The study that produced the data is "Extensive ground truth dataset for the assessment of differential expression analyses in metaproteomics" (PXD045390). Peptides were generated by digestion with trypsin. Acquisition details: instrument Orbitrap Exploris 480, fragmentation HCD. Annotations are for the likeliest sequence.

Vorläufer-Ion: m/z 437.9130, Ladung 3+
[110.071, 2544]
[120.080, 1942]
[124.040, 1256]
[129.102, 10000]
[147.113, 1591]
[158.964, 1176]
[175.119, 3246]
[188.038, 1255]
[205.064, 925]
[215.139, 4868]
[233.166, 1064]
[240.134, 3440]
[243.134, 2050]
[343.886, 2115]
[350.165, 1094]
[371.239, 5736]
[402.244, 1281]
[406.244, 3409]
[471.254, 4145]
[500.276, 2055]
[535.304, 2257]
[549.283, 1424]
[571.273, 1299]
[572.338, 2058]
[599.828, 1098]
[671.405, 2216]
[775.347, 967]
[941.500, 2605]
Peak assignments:
175.119 → y1
215.139 → a2
243.134 → b2
371.239 → y3
471.254 → b8²⁺
500.276 → y4
535.304 → y9²⁺
571.273 → int(PSEKE)
599.828 → y10²⁺
941.500 → b8
Assignment: LEKPSEKEPVR
Est. probability: 0.99
Chemical formula: C57H98N16O19
Backbone bonds with an ion: 5 of 10
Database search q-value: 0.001
Residues the ladder does not order: K3-K7, P9-V10